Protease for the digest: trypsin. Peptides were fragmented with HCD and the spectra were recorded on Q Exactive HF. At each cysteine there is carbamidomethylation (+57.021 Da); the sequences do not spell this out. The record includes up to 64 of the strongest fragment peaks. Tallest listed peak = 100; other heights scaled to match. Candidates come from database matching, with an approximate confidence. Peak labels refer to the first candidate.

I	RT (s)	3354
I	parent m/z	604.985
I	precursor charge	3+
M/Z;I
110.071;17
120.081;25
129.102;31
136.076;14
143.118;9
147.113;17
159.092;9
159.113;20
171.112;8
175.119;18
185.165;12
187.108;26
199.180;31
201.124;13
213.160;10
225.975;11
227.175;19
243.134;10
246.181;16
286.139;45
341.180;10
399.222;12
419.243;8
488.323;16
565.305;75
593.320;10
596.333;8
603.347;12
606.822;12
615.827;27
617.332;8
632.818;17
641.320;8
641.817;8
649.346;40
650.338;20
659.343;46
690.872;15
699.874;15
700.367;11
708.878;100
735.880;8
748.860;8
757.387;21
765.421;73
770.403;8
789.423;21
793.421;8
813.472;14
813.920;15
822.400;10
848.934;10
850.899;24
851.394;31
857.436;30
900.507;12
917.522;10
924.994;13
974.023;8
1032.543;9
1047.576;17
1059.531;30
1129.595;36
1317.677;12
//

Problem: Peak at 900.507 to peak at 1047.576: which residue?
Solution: The gap is 147.069, which matches phenylalanine (F), residue mass 147.068.

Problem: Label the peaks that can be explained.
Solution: 110.071 (imm H), 120.081 (imm F), 129.102 (y1-H2O), 147.113 (y1), 159.113 (a2), 187.108 (b2), 246.181 (y2), 641.320 (y11-H2O²⁺), 641.817 (y11-NH3²⁺), 650.338 (y11²⁺), 690.872 (y12-H2O²⁺), 699.874 (y12²⁺), 748.860 (y13-NH3²⁺), 757.387 (y13²⁺), 813.472 (y7), 813.920 (y14²⁺), 848.934 (y15-NH3²⁺), 857.436 (y15²⁺), 900.507 (y8), 1047.576 (y9)

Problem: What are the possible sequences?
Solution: VSLDVN[Deamidated]HFSPEELVVK
P(correct): 0.90

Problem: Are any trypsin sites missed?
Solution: Zero missed sites.